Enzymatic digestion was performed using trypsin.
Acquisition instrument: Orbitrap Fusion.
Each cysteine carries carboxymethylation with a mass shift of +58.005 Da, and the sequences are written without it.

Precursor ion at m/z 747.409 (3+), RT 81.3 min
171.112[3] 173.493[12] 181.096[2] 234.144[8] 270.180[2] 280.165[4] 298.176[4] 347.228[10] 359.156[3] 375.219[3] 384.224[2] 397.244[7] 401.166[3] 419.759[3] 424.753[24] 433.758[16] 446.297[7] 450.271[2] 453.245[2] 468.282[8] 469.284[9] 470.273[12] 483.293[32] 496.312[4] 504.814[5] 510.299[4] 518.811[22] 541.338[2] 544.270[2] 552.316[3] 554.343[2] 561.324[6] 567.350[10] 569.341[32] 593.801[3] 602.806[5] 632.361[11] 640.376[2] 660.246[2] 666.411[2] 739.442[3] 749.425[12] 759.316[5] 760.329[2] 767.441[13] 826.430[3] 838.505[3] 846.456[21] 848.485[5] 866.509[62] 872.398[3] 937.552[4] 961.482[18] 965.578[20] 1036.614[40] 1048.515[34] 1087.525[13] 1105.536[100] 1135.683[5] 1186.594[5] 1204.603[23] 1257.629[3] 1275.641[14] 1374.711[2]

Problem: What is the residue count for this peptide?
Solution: Peptide length = 22 residues.

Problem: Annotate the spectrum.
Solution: y2 +SK (234.144), y3 +L (347.228), y4 +V (446.297), y5 +D (561.324), y6 +A (632.361), y8 +VD (846.456), y9 +D (961.482), y10 +S (1048.515), y11 +G (1105.536), y12 +V (1204.603), y12 2+ (602.806), y13 +A (1275.641), y14 +V (1374.711), b4 (470.273), b5 +V (569.341), b7 +PT (767.441), b7 2+ (384.224), b8 +V (866.509), b8 2+ (433.758), b9 +V (965.578), b9 2+ (483.293), b10 +A (1036.614), b10 2+ (518.811), b11 +V (1135.683), b13 2+ +GS (640.376), y11-H2O (1087.525), y11-H2O 2+ (544.270), y12-H2O (1186.594), y12-H2O 2+ (593.801), y13-H2O (1257.629), b4-NH3 (453.245), b5-NH3 (552.316), b7-H2O (749.425), b7-H2O 2+ (375.219), b8-H2O 2+ (424.753), b10-NH3 2+ (510.299), a7 (739.442), internal VA (171.112), internal VVA (270.180), internal VPT-H2O (280.165), internal VPT (298.176), internal VGSD (359.156), internal VVPT (397.244), internal DVDA (401.166), internal PTVVA (468.282), internal PTVVAV (567.350)

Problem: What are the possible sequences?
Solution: KQNVVPTVVAVGSDVDADVLSK
Certainty: 99%
Runners-up: none found